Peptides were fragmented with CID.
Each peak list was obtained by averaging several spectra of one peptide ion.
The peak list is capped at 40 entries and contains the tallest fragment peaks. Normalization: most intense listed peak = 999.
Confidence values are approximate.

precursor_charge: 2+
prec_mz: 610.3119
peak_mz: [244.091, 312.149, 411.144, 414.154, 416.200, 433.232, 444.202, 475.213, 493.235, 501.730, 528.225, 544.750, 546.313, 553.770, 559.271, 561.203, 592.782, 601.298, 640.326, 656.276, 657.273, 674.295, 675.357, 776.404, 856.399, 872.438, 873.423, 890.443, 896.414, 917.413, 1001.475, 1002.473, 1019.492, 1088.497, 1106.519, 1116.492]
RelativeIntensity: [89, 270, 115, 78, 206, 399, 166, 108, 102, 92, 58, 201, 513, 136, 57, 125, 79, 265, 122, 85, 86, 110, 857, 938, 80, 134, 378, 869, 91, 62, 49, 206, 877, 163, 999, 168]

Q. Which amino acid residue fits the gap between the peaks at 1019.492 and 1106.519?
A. A gap of 87.027 fits serine (S), residue mass 87.032.

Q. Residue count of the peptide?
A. Length: 11 residues.

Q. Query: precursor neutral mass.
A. Evaluating 2 × (m/z − 1.00728) gives 1218.609 Da.

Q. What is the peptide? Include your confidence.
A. LSENTELQSAK [99%]

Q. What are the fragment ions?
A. 1106.519 y10, 776.404 y7, 1019.492 y9, 890.443 y8, 675.357 y6, 546.313 y5, 433.232 y4, 873.423 y8-NH3, 312.149 b3-H2O, 601.298 precursor-H2O²⁺, 416.200 y4-NH3, 1002.473 b9, 544.750 y10-H2O²⁺, 444.202 b4, 1088.497 y10-H2O, 553.770 y10²⁺, 872.438 y8-H2O, 674.295 b6, 501.730 y9-NH3²⁺, 244.091 internal EN, 657.273 b6-NH3, 656.276 b6-H2O, 528.225 b5-NH3, 1001.475 y9-H2O

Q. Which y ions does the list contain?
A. y4, y5, y6, y7, y8, y9 and y10.

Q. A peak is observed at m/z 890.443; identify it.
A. The peak at m/z 890.443 is y8: the last 8 residues (NTELQSAK), charge 1+.

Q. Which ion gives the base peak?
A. m/z 1106.519: y10, the last 10 residues (SENTELQSAK), charge 1+.

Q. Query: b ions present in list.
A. b4, b6 and b9.